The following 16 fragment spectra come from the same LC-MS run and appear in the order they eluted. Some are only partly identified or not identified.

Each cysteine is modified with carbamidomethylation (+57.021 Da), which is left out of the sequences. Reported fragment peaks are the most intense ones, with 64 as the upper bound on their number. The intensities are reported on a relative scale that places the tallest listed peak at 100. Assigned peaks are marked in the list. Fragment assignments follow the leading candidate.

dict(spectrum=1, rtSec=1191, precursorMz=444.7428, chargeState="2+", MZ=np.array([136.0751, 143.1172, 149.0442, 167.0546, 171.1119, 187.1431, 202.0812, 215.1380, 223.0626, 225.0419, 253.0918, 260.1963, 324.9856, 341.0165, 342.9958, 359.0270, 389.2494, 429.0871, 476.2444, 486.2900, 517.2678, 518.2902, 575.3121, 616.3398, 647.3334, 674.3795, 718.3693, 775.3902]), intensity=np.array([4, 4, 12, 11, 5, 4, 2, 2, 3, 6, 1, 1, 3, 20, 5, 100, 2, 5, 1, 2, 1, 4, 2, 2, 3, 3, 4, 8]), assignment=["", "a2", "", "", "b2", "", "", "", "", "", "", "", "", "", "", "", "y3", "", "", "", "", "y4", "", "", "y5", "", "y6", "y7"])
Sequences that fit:
1. LGAEEITR: 0.90
Precursor error: -0.2 ppm | Protein match: DNA-directed RNA polymerase subunit beta (rpoB, P60281) | Position in protein: 755-762 | Stretches of unproven order: I6-R8

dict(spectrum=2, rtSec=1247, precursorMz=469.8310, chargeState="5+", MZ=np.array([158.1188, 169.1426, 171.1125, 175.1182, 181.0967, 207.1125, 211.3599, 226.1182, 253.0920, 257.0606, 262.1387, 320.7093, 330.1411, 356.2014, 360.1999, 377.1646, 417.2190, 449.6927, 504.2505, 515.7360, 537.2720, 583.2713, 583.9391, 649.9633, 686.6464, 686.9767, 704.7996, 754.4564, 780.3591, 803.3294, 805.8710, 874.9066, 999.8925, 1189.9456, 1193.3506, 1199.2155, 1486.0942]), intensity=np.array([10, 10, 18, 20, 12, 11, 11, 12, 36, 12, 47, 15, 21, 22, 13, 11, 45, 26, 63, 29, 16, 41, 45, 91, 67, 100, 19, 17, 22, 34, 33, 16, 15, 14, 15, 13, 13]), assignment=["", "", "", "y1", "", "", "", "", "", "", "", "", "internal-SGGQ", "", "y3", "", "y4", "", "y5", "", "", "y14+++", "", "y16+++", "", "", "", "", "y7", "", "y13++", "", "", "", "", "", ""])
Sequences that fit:
1. VGLQAEHYNRYPHEFSGGQR: 0.90
Precursor error: +3.8 ppm | Protein match: Oligopeptide transport ATP-binding protein AppF (MSMEG_0639, A0QQ61) | Position in protein: 142-161 | Stretches of unproven order: V1-Q4, A5-E6, Y8-H13, E14-F15, G18-Q19

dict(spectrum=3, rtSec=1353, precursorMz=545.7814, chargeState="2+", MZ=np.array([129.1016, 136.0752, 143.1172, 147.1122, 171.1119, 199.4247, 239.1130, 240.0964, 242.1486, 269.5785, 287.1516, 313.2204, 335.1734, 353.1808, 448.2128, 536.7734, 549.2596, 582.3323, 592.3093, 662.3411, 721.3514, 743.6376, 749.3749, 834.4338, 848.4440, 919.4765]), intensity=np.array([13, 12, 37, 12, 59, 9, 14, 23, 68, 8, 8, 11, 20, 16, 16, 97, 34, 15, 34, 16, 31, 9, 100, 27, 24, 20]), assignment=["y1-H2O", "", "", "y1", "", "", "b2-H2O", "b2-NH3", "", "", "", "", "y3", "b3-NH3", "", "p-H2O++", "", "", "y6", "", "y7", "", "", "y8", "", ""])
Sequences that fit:
1. QQIEGSIGMK: 0.99
Precursor error: -0.5 ppm | Protein match: ATP synthase subunit a (atpB, I7FIR3) | Position in protein: 81-90 | Stretches of unproven order: G5-I7, G8-M9
Probable co-eluting peptide: VAAVSLTGSER (2+, m/z 545.30): b2 171.11; b3 242.15; y4 448.21; y5 549.26; y6 662.34; y7 749.37; y8 848.44; y9 919.48

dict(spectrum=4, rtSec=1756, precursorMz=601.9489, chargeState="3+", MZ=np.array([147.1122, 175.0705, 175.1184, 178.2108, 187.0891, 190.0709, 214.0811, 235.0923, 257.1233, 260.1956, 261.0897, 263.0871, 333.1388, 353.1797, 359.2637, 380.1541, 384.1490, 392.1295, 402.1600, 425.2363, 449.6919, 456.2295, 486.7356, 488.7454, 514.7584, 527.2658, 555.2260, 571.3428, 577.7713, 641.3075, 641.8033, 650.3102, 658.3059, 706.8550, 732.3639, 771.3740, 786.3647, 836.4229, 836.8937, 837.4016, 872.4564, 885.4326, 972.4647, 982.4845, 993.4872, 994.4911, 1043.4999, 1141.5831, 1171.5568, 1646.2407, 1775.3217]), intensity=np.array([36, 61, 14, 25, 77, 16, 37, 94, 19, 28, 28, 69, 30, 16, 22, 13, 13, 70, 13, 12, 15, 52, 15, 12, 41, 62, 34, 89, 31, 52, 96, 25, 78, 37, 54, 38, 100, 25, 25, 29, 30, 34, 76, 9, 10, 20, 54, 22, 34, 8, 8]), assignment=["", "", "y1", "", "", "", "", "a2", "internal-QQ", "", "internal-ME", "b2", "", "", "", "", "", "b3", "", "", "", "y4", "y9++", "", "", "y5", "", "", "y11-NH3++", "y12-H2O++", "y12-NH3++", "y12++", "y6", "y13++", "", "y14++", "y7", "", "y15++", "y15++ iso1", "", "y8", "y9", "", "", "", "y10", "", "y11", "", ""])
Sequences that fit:
1. MMEIQQASVQMAGHSR: 0.99
Precursor error: +1.3 ppm | Protein match: 35 kDa protein (MSMEG_2695, A0QVU2) | Position in protein: 215-230 | Stretches of unproven order: G13-S15

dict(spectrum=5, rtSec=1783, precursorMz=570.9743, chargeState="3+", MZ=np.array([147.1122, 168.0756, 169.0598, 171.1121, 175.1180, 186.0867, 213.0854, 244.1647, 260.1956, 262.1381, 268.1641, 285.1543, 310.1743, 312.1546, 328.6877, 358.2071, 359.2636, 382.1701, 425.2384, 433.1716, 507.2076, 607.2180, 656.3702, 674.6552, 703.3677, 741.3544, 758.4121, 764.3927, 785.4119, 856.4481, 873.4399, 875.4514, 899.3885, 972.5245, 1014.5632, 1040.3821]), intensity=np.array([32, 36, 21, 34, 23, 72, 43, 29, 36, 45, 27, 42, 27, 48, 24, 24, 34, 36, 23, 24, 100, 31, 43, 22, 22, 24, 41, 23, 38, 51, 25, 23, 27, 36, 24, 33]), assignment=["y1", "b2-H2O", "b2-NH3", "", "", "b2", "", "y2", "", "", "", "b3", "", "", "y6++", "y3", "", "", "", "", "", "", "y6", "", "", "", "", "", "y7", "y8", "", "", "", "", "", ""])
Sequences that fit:
1. GQVIAEGTVAEVQANPK: 0.99
Precursor error: +3.7 ppm | Stretches of unproven order: G1-Q2, I4-V9, V12-A14

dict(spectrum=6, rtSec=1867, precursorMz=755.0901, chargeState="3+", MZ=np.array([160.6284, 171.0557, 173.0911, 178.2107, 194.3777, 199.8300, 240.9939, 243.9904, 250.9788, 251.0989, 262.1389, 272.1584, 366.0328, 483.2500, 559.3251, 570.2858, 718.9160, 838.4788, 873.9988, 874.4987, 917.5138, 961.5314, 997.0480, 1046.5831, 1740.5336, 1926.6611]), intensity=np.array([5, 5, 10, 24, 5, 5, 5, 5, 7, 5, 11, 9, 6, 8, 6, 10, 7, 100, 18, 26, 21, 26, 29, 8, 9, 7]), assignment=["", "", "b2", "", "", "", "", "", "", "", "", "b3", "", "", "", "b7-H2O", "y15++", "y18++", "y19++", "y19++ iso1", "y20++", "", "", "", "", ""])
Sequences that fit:
1. TAVASSAPAAPIRVPAGTTAGAAVR: 0.90
Precursor error: +1.8 ppm | Protein match: Threonine--tRNA ligase (thrS, A0QWG2) | Position in protein: 2-26 | Stretches of unproven order: T1-A2, A4-S5, P8-A10, P11-R25

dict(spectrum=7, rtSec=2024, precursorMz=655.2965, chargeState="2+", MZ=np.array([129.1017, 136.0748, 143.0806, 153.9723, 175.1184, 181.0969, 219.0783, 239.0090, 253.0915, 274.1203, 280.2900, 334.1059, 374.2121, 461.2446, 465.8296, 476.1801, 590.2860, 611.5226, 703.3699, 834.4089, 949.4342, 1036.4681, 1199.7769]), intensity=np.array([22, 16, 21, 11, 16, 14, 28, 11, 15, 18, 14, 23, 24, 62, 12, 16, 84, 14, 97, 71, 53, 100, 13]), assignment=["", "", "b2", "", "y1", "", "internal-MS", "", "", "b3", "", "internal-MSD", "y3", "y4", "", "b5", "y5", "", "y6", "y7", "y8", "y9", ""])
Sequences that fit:
1. AAMSDMLESAQR: 0.99
Precursor error: -1.4 ppm | Protein match: Phospholipid/glycerol acyltransferase (MSMEI_6240, I7GFR2) | Position in protein: 193-204 | Stretches of unproven order: A10-Q11

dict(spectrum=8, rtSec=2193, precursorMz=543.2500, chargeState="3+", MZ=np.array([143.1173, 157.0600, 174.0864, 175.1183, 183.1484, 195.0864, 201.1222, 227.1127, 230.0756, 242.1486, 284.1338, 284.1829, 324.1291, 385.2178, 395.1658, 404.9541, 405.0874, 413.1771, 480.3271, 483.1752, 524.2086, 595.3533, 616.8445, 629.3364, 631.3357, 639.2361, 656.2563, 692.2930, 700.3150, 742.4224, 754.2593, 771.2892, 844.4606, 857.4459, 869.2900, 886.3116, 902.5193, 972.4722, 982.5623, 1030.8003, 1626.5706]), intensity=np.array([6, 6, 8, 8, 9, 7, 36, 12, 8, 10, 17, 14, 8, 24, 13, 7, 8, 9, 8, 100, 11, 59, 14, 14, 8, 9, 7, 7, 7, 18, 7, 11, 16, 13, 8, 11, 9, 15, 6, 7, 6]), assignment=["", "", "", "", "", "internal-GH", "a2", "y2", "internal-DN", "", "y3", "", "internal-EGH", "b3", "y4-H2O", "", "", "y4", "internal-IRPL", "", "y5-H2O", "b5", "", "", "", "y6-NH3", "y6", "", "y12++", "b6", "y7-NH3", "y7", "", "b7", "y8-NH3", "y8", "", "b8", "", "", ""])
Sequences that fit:
1. DIRPLFDDNEEGHA: 0.99
Precursor error: +0.5 ppm | Protein match: Acetolactate synthase (ilvB, I7FZV4) | Position in protein: 605-618 | Stretches of unproven order: D1-I2, P4-L5, N9-E10, H13-A14

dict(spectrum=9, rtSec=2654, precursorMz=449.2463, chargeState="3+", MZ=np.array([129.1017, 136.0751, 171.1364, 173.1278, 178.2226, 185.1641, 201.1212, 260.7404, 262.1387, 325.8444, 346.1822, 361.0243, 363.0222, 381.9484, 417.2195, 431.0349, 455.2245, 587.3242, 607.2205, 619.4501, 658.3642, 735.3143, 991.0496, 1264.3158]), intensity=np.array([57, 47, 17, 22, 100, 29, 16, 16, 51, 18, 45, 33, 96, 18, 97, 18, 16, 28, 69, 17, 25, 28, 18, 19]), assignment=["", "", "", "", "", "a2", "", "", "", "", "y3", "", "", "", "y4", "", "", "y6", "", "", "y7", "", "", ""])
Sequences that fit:
1. VIGLSSMAGIAGNR: 0.90
Precursor error: -1.0 ppm | Protein match: 3-oxoacyl-acyl-carrier protein reductase FabG4 (fabG4, I7G1P3) | Position in protein: 338-351 | Stretches of unproven order: V1-M7, G9-I10, G12-R14

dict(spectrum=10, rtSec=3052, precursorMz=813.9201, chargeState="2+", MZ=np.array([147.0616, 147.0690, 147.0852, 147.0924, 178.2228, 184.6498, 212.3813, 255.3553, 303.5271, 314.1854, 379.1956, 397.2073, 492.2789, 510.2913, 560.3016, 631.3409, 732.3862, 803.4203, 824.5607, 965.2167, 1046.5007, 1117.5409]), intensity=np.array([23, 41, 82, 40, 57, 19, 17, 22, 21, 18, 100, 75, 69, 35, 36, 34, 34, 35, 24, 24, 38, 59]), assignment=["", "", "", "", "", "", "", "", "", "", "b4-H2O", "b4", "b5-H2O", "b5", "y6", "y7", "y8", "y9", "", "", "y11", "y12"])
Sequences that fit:
1. [-17.0265]-QALTLADQATAAGDVAK: 0.90
Precursor error: -0.3 ppm | Protein match: 35 kDa protein (MSMEG_2695, A0QVU2) | Position in protein: 78-94 | Stretches of unproven order: Q1-T4, D7-Q8, A12-K17

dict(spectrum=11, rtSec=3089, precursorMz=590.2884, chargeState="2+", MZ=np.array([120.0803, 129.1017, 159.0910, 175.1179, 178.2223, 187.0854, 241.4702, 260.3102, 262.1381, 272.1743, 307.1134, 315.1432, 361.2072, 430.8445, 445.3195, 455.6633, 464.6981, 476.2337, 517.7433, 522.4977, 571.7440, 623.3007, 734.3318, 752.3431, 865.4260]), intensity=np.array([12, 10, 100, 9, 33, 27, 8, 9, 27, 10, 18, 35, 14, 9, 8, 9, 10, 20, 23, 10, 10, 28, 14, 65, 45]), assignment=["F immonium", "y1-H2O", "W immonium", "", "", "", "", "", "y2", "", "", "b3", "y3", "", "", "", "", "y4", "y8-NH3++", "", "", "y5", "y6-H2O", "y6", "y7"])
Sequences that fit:
1. GAWLEFDVDK: 0.99
Precursor error: +1.2 ppm | Protein match: DNA-directed RNA polymerase subunit beta (rpoB, P60281) | Position in protein: 200-209 | Stretches of unproven order: G1-W3, D9-K10

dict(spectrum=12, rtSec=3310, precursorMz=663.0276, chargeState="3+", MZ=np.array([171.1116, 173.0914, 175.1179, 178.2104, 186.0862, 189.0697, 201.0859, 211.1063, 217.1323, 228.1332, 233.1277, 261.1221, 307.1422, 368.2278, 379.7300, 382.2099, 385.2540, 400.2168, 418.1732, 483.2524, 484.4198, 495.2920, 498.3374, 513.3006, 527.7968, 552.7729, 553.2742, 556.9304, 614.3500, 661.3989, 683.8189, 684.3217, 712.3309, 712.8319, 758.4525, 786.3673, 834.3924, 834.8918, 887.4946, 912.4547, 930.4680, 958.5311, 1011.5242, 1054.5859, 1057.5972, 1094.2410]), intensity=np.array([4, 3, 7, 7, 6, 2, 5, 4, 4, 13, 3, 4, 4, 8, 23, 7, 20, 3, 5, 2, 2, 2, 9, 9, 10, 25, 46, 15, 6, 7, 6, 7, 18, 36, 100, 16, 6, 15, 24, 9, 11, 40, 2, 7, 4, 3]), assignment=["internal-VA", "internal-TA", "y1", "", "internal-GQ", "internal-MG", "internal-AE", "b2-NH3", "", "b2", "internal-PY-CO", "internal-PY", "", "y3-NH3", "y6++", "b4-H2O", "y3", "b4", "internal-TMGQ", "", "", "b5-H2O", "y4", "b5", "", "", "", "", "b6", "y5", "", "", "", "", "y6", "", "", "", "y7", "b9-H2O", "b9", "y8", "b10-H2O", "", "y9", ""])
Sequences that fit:
1. VQTAITMGQVAEPYIPLR: 0.99
Precursor error: +0.1 ppm | Protein match: Uridylate kinase (pyrH, A0QVD9) | Position in protein: 111-128 | Stretches of unproven order: V1-Q2, T3-A4, M7-Q9, P16-L17

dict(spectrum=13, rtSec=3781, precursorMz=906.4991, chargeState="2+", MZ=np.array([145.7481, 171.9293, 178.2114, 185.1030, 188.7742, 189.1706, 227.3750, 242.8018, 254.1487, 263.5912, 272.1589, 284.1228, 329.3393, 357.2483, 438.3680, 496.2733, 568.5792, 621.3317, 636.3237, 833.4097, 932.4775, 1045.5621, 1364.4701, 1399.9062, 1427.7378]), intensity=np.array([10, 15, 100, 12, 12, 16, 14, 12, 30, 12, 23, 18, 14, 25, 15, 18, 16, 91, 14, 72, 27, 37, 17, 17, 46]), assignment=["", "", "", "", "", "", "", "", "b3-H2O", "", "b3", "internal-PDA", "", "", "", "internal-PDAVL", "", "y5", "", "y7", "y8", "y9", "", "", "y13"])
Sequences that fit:
1. LTGLPDAVLVPDPTTFR: 0.90
Precursor error: +0.4 ppm | Protein match: L-glutamine synthetase (MSMEI_5228, I7G7H0) | Position in protein: 94-110 | Stretches of unproven order: L1-G3, P5-V8, P11-D12, P13-R17

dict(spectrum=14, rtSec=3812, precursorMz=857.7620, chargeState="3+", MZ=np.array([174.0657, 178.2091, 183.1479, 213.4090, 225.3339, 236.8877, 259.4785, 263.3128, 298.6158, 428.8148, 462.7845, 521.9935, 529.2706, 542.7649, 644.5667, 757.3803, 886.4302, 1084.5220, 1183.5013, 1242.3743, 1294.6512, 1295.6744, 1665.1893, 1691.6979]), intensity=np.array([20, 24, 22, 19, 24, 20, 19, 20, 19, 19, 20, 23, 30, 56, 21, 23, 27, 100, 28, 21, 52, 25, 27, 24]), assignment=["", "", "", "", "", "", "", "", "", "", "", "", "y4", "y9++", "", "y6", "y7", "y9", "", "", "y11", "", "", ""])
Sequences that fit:
1. FNTVWTNAETLPLPTEIDEPQR: 0.60

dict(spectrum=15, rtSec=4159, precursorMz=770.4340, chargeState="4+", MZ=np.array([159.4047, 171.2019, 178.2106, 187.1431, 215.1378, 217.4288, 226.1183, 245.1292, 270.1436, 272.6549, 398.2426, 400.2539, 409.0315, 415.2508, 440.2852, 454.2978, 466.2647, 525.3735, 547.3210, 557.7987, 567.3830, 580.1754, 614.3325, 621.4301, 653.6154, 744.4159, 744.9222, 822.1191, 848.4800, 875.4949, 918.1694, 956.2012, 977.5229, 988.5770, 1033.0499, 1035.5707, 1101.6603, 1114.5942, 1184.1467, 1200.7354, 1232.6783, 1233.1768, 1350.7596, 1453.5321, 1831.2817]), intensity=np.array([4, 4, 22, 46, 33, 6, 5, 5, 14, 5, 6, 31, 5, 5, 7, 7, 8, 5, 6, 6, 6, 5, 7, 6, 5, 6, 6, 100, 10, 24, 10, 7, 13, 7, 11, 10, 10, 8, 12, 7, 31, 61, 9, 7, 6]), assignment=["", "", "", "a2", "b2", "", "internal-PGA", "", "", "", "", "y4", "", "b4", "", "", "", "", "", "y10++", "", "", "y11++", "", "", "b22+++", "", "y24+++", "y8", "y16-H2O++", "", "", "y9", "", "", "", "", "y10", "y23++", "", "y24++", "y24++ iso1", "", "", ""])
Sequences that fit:
1. TLLSSIPGAAVTSIRIDGVLHEFTTVPGVK: 0.90
Precursor error: -1.8 ppm | Protein match: DNA-directed RNA polymerase subunit alpha (rpoA, A0QSL8) | Position in protein: 41-70 | Stretches of unproven order: T1-L2, L3-S4, S5-I6, G8-V19, F23-V26, P27-K30
Probable co-eluting peptide: VAGLVLLGAVTPVFGK (2+, m/z 770.98): b5 440.29; y5 547.32; y10 988.58; y11 1101.66; y12 1200.74

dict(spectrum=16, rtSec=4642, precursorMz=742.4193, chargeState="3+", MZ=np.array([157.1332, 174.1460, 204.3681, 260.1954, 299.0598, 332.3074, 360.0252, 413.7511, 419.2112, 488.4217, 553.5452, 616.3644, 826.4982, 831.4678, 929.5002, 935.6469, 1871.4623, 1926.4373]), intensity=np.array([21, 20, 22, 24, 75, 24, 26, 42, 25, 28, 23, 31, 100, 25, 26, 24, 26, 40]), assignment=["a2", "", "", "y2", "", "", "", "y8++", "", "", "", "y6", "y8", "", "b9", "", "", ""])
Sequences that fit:
1. ALVNYPSALLLDEPLGALDLK: 0.60

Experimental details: Sample organism: Mycolicibacterium smegmatis. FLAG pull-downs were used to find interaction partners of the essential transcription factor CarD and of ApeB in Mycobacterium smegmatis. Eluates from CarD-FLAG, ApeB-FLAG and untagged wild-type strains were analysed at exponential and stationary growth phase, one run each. Sample details: material: cells; genotype: CarD-FLAG; treatment: anhydrotetracycline induction; dose: 1 ng/mL anhydrotetracycline; time: stationary phase (24 h); medium: Middlebrook 7H9 with 0.2% glycerol and 0.05% Tween 80; extract: anti-FLAG immunoprecipitation eluate. Protein digestion was performed with trypsin. Instrument and fragmentation method: Orbitrap Fusion Lumos, HCD.